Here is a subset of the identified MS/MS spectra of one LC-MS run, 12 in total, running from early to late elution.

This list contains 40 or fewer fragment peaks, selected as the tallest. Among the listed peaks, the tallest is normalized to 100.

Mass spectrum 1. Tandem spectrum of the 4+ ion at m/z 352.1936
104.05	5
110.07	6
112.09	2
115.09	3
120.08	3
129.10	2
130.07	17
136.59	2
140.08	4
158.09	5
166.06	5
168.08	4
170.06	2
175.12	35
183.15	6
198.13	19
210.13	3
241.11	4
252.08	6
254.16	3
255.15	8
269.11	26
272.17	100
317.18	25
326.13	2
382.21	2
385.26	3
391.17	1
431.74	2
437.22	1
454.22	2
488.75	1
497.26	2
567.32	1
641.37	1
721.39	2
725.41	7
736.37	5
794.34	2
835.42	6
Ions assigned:
  104.05 imm(M)
  110.07 imm(H)
  112.09 imm(R-NH3)
  136.59 y2²⁺
  158.09 y1-NH3
  175.12 y1
  241.11 a2
  254.16 y2-H2O
  255.15 y2-NH3
  269.11 b2
  272.17 y2
  326.13 b3
  382.21 PIGN internal
  385.26 y3
  454.22 b4
  721.39 b7
  835.42 b8
Proposed peptide: MHGKPIGNWLPR
Certainty: 99%
Matched intensity: 64%; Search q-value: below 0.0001; Source protein: beta-galactosidase (SMACR_06980, A0A8S8ZLJ7)

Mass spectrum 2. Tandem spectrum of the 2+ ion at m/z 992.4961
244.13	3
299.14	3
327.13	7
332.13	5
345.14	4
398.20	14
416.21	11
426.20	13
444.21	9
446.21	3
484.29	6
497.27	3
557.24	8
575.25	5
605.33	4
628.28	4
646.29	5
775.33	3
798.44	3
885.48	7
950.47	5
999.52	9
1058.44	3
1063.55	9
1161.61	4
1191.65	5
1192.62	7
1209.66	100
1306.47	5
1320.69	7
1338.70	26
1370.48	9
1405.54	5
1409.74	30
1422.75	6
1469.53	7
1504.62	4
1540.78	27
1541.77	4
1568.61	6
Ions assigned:
  244.13 SGV internal
  327.13 b4-H2O
  332.13 MAE internal
  345.14 b4
  416.21 a5
  426.20 b5-H2O
  444.21 b5
  484.29 y4
  557.24 b6-H2O
  575.25 b6
  605.33 y11²⁺
  628.28 b7-H2O
  646.29 b7
  775.33 b8
  798.44 y7
  885.48 y8
  999.52 y9
  1191.65 y11-H2O
  1192.62 y11-NH3
  1209.66 y11
  1320.69 y12-H2O
  1338.70 y12
  1409.74 y13
  1540.78 y14
Proposed peptide: EASGVMAEPLNSSNLSHLK
Certainty: 99%
Matched intensity: 77%; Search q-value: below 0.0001; Source protein: Ubiquitin-conjugating enzyme E2 1 (SMACR_03927, A0A8S9A346)

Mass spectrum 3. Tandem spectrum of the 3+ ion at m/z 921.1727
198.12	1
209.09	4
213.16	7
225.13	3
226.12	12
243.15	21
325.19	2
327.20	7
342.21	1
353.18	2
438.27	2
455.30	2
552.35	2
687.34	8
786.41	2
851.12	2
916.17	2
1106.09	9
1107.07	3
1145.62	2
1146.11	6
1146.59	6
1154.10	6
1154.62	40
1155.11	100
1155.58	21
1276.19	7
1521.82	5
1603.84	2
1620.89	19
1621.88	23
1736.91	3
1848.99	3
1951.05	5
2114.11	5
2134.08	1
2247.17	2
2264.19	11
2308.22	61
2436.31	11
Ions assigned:
  213.16 b2
  327.20 b3
  438.27 b4-NH3
  455.30 b4
  552.35 b5
  1154.10 y21²⁺
  1521.82 y14
  1603.84 y15-NH3
  1620.89 y15
  1621.88 y15+i
  1848.99 y17
Proposed peptide: LVNKPPYTLDVPGQTPVQGETPVRR
Certainty: 90%
Matched intensity: 18%; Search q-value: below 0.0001; Source protein: AMP-dependent synthetase/ligase domain-containing protein (SMACR_01764, A0A8S9A0U6)

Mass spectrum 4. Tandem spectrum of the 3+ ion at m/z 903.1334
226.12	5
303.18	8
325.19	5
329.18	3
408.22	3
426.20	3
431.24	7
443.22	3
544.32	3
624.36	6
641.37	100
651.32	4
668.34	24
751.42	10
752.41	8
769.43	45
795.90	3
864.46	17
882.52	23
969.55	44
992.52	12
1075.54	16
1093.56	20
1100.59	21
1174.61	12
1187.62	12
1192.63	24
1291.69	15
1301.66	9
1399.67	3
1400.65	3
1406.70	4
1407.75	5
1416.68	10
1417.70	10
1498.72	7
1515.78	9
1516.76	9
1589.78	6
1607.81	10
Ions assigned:
  226.12 PQ internal
  303.18 y2
  325.19 QPV internal
  329.18 b3
  426.20 b4-NH3
  431.24 y3
  443.22 b4
  544.32 y4
  641.37 y5
  651.32 b6-NH3
  668.34 b6
  752.41 y6-NH3
  769.43 y6
  795.90 b15-NH3²⁺
  864.46 b8
  882.52 y7
  969.55 y8
  992.52 b9
  1093.56 b10
  1100.59 y9
  1187.62 y10
  1192.63 b11
  1291.69 b12
  1301.66 y11
  1399.67 y12-NH3
  1416.68 y12
  1498.72 y13-NH3
  1589.78 b15-H2O
  1607.81 b15
Proposed peptide: KAENPQPVQTVVDNSMSIQPLQQR
Certainty: 99%
Matched intensity: 84%; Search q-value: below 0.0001; Source protein: Histidine kinase group protein (SMACR_00215, A0A8S9A4P1)

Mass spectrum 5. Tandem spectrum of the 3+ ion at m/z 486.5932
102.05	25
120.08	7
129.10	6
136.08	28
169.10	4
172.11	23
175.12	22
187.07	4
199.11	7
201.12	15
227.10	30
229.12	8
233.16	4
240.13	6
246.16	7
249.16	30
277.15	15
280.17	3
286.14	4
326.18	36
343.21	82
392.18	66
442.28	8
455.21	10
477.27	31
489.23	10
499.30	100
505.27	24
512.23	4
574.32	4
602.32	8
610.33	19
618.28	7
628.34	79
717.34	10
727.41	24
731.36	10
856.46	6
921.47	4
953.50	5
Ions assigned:
  136.08 imm(Y)
  169.10 PA internal
  172.11 y3²⁺
  175.12 y1
  187.07 EG internal
  199.11 PE-CO internal
  201.12 ID-CO internal
  227.10 PE internal
  229.12 ID internal
  246.16 y2
  249.16 a2
  277.15 b2
  286.14 VEG internal
  326.18 y3-NH3
  343.21 y3
  392.18 b3
  442.28 y4
  455.21 DIPE internal
  477.27 a4
  499.30 y5
  505.27 b4
  512.23 PEVEG internal
  574.32 a5
  602.32 b5
  610.33 y6-H2O
  628.34 y6
  727.41 y7
  731.36 b6
  856.46 y8
  953.50 y9
Proposed peptide: YIDIPEVEGVPAR
Certainty: 99%
Matched intensity: 90%; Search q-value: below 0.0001; Source protein: Aldose 1-epimerase (SMACR_06055, A0A8S8ZMC0)

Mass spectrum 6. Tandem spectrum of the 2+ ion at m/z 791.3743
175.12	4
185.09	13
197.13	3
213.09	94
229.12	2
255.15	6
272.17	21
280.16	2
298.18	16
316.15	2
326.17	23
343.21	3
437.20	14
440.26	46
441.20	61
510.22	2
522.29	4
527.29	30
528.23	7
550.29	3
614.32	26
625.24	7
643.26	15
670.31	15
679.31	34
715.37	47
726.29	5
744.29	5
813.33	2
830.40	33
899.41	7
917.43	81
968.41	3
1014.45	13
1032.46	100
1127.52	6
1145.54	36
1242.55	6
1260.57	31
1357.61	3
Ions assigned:
  175.12 y1
  185.09 SP internal
  197.13 a2
  213.09 PD internal
  229.12 DL internal
  255.15 y2-NH3
  272.17 y2
  316.15 LDS internal
  326.17 IPD internal
  343.21 y3
  437.20 b4
  440.26 y4
  441.20 PDLD internal
  522.29 a5
  527.29 y5
  528.23 PDLDS internal
  550.29 b5
  614.32 y6
  643.26 PDLDSD internal
  670.31 y13-H2O²⁺
  679.31 y13²⁺
  715.37 y7
  830.40 y8
  899.41 y9-H2O
  917.43 y9
  968.41 b9
  1014.45 y10-H2O
  1032.46 y10
  1127.52 y11-H2O
  1145.54 y11
  1242.55 y12-H2O
  1260.57 y12
Proposed peptide: [-17.0265]-QIPDLDSDTSSPAPR
Certainty: 99%
Matched intensity: 95%; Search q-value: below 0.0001; Source protein: UBX domain-containing protein 1 (SMACR_03176, A0A8S8ZYP6)

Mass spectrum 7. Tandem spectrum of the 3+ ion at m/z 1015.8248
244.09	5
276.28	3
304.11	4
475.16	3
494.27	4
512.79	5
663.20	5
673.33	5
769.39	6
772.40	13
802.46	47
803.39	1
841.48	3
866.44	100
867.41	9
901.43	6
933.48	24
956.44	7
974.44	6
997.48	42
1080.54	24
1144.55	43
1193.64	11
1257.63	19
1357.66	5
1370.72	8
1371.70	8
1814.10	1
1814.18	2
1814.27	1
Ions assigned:
  304.11 SDT internal
  494.27 y4
  673.33 b6
  769.39 y6
  772.40 b7
  866.44 y7
  901.43 b8
  933.48 y8-CH4SO
  997.48 y8
  1144.55 y9
  1193.64 y10-CH4SO
  1257.63 y10
  1370.72 y11
Proposed peptide: ATAKDWVESDTDDQLLLFMPFQSM[+15.9949]LK
Certainty: 90%
Matched intensity: 68%; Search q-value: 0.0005; Source protein: PITH domain-containing protein (SMACR_05952, A0A8S8ZSY9)

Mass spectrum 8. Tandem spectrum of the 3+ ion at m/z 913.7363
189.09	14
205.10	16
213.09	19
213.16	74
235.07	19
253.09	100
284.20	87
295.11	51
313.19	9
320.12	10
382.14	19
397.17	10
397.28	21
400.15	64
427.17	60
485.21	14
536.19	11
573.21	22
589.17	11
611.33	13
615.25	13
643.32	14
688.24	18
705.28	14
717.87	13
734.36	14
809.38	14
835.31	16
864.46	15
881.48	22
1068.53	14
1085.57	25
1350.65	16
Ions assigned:
  189.09 y2-CH4SO
  205.10 FG internal
  213.16 b2
  235.07 y2-H2O
  253.09 y2
  284.20 b3
  295.11 FM[+15.9949] internal
  313.19 AIQ internal
  320.12 DGF internal
  382.14 y3-H2O
  397.28 b4
  400.15 y3
  485.21 QNNQ internal
  864.46 b8-NH3
  881.48 b8
  1068.53 b10-NH3
  1085.57 b10
Proposed peptide: IVAIQNNQFGFTDGFDGEDGDVFM[+15.9949]S
Certainty: 90%
Matched intensity: 67%; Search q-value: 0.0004; Source protein: Nucleoporin NUP120 (SMACR_04276, A0A8S8ZYE1)

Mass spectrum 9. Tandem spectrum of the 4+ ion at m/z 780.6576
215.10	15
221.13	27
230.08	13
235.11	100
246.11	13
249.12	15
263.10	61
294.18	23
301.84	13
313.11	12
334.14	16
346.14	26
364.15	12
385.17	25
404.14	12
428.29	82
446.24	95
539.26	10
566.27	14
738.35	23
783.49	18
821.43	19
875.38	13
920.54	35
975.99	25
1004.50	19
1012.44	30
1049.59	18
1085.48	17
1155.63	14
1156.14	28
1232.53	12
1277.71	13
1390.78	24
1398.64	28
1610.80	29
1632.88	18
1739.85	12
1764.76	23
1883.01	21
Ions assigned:
  246.11 b3
  346.14 DTF-H2O internal
  364.15 DTF internal
  404.14 SSND internal
  428.29 y4
  566.27 PTVMH internal
  783.49 y7
  920.54 y8
  1049.59 y9
  1155.63 y21²⁺
  1156.14 y21²⁺+i
  1277.71 y11
  1390.78 y12
Proposed peptide: SASSNDTFPTVMHIAAVLEVEHELLPALK
Certainty: 90%
Matched intensity: 30%; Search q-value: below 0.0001; Source protein: fumarate hydratase (SMACR_05224, A0A8S8ZTA8)

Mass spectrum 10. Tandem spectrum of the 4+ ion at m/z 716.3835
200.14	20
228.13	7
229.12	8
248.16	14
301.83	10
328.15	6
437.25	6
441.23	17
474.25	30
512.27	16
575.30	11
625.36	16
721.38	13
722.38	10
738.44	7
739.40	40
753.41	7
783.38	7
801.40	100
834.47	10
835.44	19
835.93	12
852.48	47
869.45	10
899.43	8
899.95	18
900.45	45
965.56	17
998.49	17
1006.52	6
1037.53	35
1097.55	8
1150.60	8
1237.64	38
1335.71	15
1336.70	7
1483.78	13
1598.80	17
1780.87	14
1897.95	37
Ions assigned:
  200.14 a2
  228.13 b2
  229.12 y4-NH3²⁺
  248.16 y2
  328.15 PET internal
  437.25 VSLH internal
  441.23 PTLE internal
  474.25 y4
  512.27 PTLEA internal
  575.30 y5
  625.36 PTLEAL internal
  721.38 b7-H2O
  722.38 b7-NH3
  739.40 b7
  783.38 y7-H2O
  801.40 y7
  834.47 b8-H2O
  852.48 b8
  899.95 y16²⁺
  900.45 y8
  965.56 b9
  1037.53 y9
  1150.60 y10
  1237.64 y11
  1336.70 y12
  1483.78 y13
  1598.80 y14
  1780.87 y16-H2O
  1897.95 y17
Proposed peptide: QVPTLEALLVEADFVSLHVPETPETK
Certainty: 99%
Matched intensity: 84%; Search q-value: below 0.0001; Source protein: 2-oxoglutarate reductase (SMACR_04507, A0A8S8ZX46)

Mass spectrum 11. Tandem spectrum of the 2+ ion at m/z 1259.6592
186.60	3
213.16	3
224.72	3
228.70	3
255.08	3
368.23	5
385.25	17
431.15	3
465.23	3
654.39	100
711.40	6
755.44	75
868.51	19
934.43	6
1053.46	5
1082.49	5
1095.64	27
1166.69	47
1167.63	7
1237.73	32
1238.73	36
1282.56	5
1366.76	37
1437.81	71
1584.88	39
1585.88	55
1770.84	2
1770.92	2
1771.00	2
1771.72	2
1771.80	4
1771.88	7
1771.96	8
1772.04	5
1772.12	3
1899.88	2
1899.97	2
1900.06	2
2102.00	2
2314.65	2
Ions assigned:
  213.16 b2
  368.23 y3-NH3
  385.25 y3
  654.39 y6
  755.44 y7
  868.51 y8
  934.43 b8
  1095.64 y10
  1166.69 y11
  1237.73 y12
  1238.73 y12+i
  1366.76 y13
  1437.81 y14
  1584.88 y15
  1585.88 y15+i
  1770.92 y16
  1899.97 y17
Proposed peptide: VLGFSDEWFAEAANLITPTAPIR
Certainty: 99%
Matched intensity: 87%; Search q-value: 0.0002; Source protein: allantoicase (SMACR_02497, A0A8S8ZGK0)

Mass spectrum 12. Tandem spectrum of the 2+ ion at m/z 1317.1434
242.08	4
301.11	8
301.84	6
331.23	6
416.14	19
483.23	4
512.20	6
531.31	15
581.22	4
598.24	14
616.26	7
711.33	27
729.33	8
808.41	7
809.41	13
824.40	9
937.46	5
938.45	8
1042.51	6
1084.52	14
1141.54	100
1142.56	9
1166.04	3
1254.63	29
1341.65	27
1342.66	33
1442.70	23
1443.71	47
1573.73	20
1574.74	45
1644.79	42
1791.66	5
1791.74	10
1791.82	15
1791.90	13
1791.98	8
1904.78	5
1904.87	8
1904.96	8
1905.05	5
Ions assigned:
  301.11 NGE internal
  331.23 y3
  483.23 b5-H2O
  531.31 y5
  598.24 b6-H2O
  616.26 b6
  711.33 b7-H2O
  729.33 b7
  808.41 y7
  824.40 b8-H2O
  937.46 y8
  1042.51 b10-H2O
  1084.52 y9
  1141.54 y10
  1254.63 y11
  1341.65 y12
  1342.66 y12+i
  1442.70 y13
  1573.73 y14
  1644.79 y15
  1791.82 y16
  1904.96 y17
Proposed peptide: TVNGEDILFAMTSLGFENYAEALK
Certainty: 99%
Matched intensity: 66%; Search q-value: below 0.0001; Source protein: Transcription factor CBF/NF-Y/archaeal histone domain-containing protein (SMACR_04862, A0A8S8ZU11)

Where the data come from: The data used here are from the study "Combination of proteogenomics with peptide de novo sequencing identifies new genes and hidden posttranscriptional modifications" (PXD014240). The analysed material came from Sordaria macrospora. Experimental condition: strain: R19027 (wild type); genotype: wild type; genome: PRJNA391581; material: mycelium; time: 7 days; medium: BMM liquid medium; method: trypsin digestion, pH 8. Proteolysis: trypsin.